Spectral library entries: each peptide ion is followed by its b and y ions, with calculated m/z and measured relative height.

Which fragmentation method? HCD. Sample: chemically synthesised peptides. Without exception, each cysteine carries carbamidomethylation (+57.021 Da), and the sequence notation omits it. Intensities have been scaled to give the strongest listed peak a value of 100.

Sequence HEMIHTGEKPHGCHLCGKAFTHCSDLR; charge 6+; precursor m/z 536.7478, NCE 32
> (1106.5048, 4%) = y9
> (1035.4677, 3%) = y8
> (888.3992, 8%) = y7
> (787.3516, 10%) = y6
> (757.8350, 5%) = b13²⁺
> (726.3295, 18%) = y12²⁺
> (718.3244, 12%) = y18³⁺
> (650.2927, 47%) = y5
> (649.3090, 5%) = b11²⁺
> (648.2922, 6%) = b5
> (646.3142, 14%) = y11²⁺
> (640.2872, 14%) = y16³⁺
> (588.9401, 6%) = b15³⁺
> (567.9365, 5%) = y14³⁺
> (553.7560, 8%) = y9²⁺
> (551.2454, 21%) = b14³⁺
> (532.2531, 14%) = b9²⁺
> (522.2501, 12%) = y13³⁺
> (518.2375, 6%) = y8²⁺
> (511.2333, 35%) = b4
> (505.5591, 2%) = b13³⁺
> (490.2620, 22%) = y4
> (484.5555, 6%) = y12³⁺
> (468.2056, 4%) = b8²⁺
> (452.2155, 2%) = b12³⁺
> (444.7032, 4%) = y7²⁺
> (433.2084, 6%) = b11³⁺
> (403.6843, 2%) = b7²⁺
> (403.2299, 5%) = y3
> (398.1493, 14%) = b3
> (394.1794, 9%) = y6²⁺
> (375.1736, 7%) = b6²⁺
> (325.6500, 10%) = y5²⁺
> (324.6497, 26%) = b5²⁺
> (288.2030, 100%) = y2
> (267.1088, 19%) = b2
> (175.1190, 13%) = y1

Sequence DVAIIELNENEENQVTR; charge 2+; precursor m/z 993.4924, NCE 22
> (1587.7609, 7%) = y13
> (1474.6769, 24%) = y12
> (1369.6482, 4%) = b12
> (1345.6343, 28%) = y11
> (1240.6056, 6%) = b11
> (1232.5502, 54%) = y10
> (1118.5072, 25%) = y9
> (1111.5630, 2%) = b10
> (997.5201, 18%) = b9
> (989.4647, 41%) = y8
> (886.4447, 11%) = y15²⁺
> (875.4218, 15%) = y7
> (868.4775, 9%) = b8
> (850.9261, 20%) = y14²⁺
> (794.3841, 20%) = y13²⁺
> (754.4345, 41%) = b7
> (746.3792, 20%) = y6
> (737.8420, 7%) = y12²⁺
> (673.3207, 2%) = y11²⁺
> (641.3505, 59%) = b6
> (617.3365, 23%) = y5
> (512.3079, 49%) = b5
> (503.2936, 13%) = y4
> (399.2238, 100%) = b4
> (375.2350, 23%) = y3
> (286.1397, 78%) = b3
> (276.1666, 35%) = y2
> (215.1026, 10%) = b2
> (175.1190, 19%) = y1

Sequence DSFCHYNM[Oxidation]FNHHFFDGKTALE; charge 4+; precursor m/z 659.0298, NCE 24
> (1071.3658, 3%) = b8
> (1062.4733, 3%) = y17²⁺
> (1027.5095, 5%) = y9
> (1008.3831, 1%) = b15²⁺
> (993.9438, 2%) = y16²⁺
> (924.3305, 3%) = b7
> (912.4121, 4%) = y15²⁺
> (880.4411, 19%) = y8
> (877.3354, 10%) = b13²⁺
> (855.3907, 7%) = y14²⁺
> (840.0283, 9%) = y20³⁺
> (829.3529, 18%) = b20³⁺
> (811.0176, 100%) = y19³⁺
> (810.2875, 3%) = b6
> (803.8011, 23%) = b12²⁺
> (791.6582, 6%) = b19³⁺
> (781.8730, 18%) = y13²⁺
> (767.9792, 3%) = b18³⁺
> (761.9948, 62%) = y18³⁺
> (734.2966, 3%) = b17³⁺
> (733.3727, 26%) = y7
> (708.6512, 28%) = y17³⁺
> (708.3387, 14%) = y12²⁺
> (672.5911, 16%) = b15³⁺
> (662.9650, 9%) = y16³⁺
> (651.3173, 10%) = y11²⁺
> (647.2242, 3%) = b5
> (634.2488, 8%) = b14³⁺
> (618.3457, 13%) = y6
> (608.6105, 4%) = y15³⁺
> (585.2260, 7%) = b13³⁺
> (582.7878, 7%) = y10²⁺
> (570.5962, 4%) = y14³⁺
> (536.1866, 12%) = b8²⁺
> (514.2584, 5%) = y9²⁺
> (462.6689, 4%) = b7²⁺
> (440.7242, 2%) = y8²⁺
> (433.2293, 2%) = y4
> (350.1347, 2%) = b3
> (261.1445, 8%) = y2
> (203.0663, 35%) = b2
> (148.0604, 34%) = y1